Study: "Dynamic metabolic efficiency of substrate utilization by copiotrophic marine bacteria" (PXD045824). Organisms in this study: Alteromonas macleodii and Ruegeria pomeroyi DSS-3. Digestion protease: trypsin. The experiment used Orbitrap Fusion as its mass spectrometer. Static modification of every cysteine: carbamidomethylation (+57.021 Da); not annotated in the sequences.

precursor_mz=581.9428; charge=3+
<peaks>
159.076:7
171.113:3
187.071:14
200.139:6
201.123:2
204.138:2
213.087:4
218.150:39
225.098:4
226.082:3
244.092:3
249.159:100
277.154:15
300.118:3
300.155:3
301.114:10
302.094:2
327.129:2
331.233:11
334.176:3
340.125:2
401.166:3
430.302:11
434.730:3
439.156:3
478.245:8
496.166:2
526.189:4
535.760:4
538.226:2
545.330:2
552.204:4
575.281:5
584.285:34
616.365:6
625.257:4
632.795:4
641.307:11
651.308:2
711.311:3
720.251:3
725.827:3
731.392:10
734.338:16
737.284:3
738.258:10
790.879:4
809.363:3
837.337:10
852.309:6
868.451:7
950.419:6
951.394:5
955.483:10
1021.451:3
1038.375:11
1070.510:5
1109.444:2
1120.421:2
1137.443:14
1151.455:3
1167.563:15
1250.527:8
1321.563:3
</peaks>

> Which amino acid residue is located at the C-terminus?
K, lysine.

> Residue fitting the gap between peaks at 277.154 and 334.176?
The match is glycine (G): gap 57.022, residue mass 57.021.

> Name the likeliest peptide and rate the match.
YLGENPDSHDADVIAK, secure, 99%

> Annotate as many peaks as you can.
218.150 is y2, 331.233 is y3, 430.302 is y4, 545.330 is y5, 616.365 is y6, 731.392 is y7, 868.451 is y8, 434.730 is y8^2+, 955.483 is y9, 478.245 is y9^2+, 1070.510 is y10, 535.760 is y10^2+, 1167.563 is y11, 584.285 is y11^2+, 641.307 is y12^2+, 734.338 is y14^2+, 790.879 is y15^2+, 277.154 is b2, 334.176 is b3, 200.139 is y2-H2O, 201.123 is y2-NH3, 575.281 is y11-H2O^2+, 632.795 is y12-NH3^2+, 725.827 is y14-NH3^2+, 249.159 is a2, 159.076 is int GE-CO, 171.113 is int LG, 187.071 is int GE, 213.087 is int PD, 225.098 is int SH, 226.082 is int EN-H2O, 244.092 is int EN, 300.118 is int PDS, 300.155 is int LGE, 301.114 is int GEN, 327.129 is int NPD, 340.125 is int DSH, 401.166 is int DADV, 439.156 is int HDAD, 552.204 is int PDSHD

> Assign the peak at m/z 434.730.
The peak at m/z 434.730 comes from y8^2+, that is, the last 8 residues (HDADVIAK), charge 2+.

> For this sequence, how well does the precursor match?
From the calculated m/z, 581.9443, an error of -2.6 ppm follows.